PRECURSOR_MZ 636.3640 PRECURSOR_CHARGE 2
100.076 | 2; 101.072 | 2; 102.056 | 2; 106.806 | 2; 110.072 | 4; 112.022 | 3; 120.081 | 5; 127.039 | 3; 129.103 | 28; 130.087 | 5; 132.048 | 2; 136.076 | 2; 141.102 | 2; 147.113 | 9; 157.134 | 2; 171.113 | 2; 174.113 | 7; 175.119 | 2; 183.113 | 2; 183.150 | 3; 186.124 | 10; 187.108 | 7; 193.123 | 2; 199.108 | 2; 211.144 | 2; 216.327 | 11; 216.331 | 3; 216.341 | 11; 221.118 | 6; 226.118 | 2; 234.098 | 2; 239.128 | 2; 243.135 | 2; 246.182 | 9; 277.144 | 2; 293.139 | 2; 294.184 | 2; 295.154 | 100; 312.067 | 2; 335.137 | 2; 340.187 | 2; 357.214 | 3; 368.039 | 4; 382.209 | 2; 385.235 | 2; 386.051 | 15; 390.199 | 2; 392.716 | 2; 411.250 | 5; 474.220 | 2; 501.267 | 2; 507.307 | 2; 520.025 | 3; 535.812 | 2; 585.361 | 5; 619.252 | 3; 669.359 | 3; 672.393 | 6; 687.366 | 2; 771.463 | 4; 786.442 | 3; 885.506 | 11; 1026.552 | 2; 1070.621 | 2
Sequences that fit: unknown
Neutral mass: 1270.713 Da

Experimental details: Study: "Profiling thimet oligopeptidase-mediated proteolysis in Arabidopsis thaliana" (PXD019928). The biological material was derived from Arabidopsis thaliana. Label-free peptidomics compares the endogenous leaf peptidome of wild-type Arabidopsis (Col-0) with a top1top2 thimet oligopeptidase double knockout to find putative TOP substrates in vivo. Three biological replicates per genotype were grown for 6 weeks and leaves harvested. Recorded for this sample: strain: Col-0; material: leaf (rosette); genotype: wild type; time: 6 weeks; extract: TCA/acetone extract, SCX peptide enrichment. The sample was digested using trypsin. MS instrument: Q Exactive HF-X.